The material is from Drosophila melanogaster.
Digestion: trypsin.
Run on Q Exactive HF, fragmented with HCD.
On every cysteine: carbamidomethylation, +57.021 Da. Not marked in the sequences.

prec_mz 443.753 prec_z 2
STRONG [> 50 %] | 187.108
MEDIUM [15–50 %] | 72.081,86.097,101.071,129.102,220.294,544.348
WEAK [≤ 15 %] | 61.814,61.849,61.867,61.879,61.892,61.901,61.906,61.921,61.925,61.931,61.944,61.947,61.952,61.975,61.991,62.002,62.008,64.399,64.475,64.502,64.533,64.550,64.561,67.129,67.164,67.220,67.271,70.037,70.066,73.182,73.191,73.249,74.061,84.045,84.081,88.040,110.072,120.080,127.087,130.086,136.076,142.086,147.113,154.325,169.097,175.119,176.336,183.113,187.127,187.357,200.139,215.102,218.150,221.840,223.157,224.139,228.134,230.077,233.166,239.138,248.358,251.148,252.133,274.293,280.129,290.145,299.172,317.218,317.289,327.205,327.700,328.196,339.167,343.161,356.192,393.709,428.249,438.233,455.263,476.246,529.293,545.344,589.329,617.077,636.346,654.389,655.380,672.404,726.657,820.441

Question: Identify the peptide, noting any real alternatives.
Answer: DVQVQVAK
Certainty: 0.98
Alternatives: none in contention

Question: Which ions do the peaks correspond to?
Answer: 147.11: y1 | 218.15: y2 | 317.22: y3 | 544.35: y5 | 672.40: y6 | 215.10: b2 | 343.16: b3 | 129.10: y1-H2O | 130.09: y1-NH3 | 200.14: y2-H2O | 428.25: y4-NH3 | 655.38: y6-NH3 | 328.20: y6-NH3^2 | 88.04: a1 | 187.11: a2 | 228.13: internal-VQ | 299.17: internal-QVA | 356.19: internal-QVQ | 455.26: internal-VQVQ | 72.08: imm. V | 84.05: imm. Q-NH3 | 84.08: imm. K-NH3 | 101.07: imm. Q

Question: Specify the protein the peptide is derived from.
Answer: Thioredoxin-related transmembrane protein 1 (Dmel\CG5554, A0A0B4LHC9), residues 82 to 89.

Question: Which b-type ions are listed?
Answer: b2 and b3.